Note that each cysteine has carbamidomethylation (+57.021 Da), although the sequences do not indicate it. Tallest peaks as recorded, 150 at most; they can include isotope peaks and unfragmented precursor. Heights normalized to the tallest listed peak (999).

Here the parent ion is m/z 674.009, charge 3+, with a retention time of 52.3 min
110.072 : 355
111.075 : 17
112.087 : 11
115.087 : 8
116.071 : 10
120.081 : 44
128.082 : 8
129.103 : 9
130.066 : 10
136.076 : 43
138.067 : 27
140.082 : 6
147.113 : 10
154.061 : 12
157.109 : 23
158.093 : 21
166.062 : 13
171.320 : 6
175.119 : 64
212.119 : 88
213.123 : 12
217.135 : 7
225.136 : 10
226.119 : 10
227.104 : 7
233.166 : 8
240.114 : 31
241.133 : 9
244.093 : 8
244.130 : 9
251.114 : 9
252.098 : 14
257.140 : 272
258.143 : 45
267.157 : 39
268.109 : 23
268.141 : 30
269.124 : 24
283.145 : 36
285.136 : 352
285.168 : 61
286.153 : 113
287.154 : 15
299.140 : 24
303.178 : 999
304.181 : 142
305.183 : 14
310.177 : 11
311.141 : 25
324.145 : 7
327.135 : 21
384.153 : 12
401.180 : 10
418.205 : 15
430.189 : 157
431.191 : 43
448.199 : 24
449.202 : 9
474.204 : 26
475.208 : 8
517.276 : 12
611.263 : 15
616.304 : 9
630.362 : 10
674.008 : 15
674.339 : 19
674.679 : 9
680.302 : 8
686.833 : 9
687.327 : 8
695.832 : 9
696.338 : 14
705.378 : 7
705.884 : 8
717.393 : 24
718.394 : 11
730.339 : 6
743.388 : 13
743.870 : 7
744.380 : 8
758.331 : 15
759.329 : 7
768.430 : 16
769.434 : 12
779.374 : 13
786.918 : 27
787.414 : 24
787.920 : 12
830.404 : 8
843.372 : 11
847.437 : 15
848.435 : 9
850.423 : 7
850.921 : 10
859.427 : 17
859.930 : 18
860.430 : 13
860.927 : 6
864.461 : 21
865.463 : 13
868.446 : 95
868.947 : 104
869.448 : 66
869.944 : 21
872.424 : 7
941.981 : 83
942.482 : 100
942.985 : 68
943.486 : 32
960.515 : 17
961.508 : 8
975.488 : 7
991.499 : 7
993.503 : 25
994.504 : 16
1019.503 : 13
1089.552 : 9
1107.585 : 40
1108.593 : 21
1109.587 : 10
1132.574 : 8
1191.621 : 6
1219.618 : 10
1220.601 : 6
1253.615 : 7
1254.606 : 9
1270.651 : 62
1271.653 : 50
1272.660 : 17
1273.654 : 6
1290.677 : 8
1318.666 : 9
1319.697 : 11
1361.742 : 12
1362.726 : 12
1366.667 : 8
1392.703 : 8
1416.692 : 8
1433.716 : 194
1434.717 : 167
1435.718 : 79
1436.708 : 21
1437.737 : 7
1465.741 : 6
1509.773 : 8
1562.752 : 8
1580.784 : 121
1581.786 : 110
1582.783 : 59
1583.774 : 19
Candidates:
1. HFYYFIREFSLVDQR	99%
Molecular formula: C97H134N24O24
Calculated mass: 2019.0003 Da
Bond coverage: 13 of 14
From protein: MOB kinase activator 3C (MOB3C, Q70IA8)
Neutral mass: 2019.005 Da
Peak labels:
H immonium 110.072
H immonium 13C 111.075
R-NH3 immonium 112.087
F immonium 120.081
Y immonium 136.076
y_1-H2O 157.109
y_1-NH3 158.093
y_1 175.119
DQ internal 244.093
a_2 257.140
a_2 13C 258.143
FY-CO internal 283.145
b_2 285.136
y_2-H2O 285.168
y_2-NH3 286.153
y_2-NH3 13C 287.154
YY-CO internal 299.140
y_2 303.178
y_2 13C 304.181
y_2 13C2 305.183
FY internal 311.141
YY internal 327.135
y_3-NH3 401.180
y_3 418.205
b_3-H2O 430.189
b_3-H2O 13C 431.191
b_3 448.199
b_3 13C 449.202
FYY internal 474.204
FYY internal 13C 475.208
y_4 517.276
b_4 611.263
y_5 630.362
precursor³⁺ 674.008
precursor³⁺ 13C 674.339
precursor³⁺ 13C2 674.679
b_10-H2O²⁺ 686.833
b_10²⁺ 695.832
b_10²⁺ 13C 696.338
y_11²⁺ 705.378
y_11²⁺ 13C 705.884
y_6 717.393
y_6 13C 718.394
a_5 730.339
b_11-NH3²⁺ 743.870
b_5 758.331
b_5 13C 759.329
y_12²⁺ 786.918
y_12²⁺ 13C 787.414
y_12²⁺ 13C2 787.920
y_7-NH3 847.437
y_7-NH3 13C 848.435
b_13-H2O²⁺ 850.423
b_13-H2O²⁺ 13C 850.921
b_13²⁺ 859.427
b_13²⁺ 13C 859.930
b_13²⁺ 13C2 860.430
b_13²⁺ 13C3 860.927
y_7 864.461
y_7 13C 865.463
y_13²⁺ 868.446
y_13²⁺ 13C 868.947
y_13²⁺ 13C2 869.448
y_13²⁺ 13C3 869.944
y_14²⁺ 941.981
y_14²⁺ 13C 942.482
y_14²⁺ 13C2 942.985
y_14²⁺ 13C3 943.486
y_8-H2O 975.488
y_8 993.503
y_8 13C 994.504
y_9-NH3 1132.574

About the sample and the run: The specimen is from Homo sapiens. Protease for the digest: trypsin. Precursor fragmentation: HCD.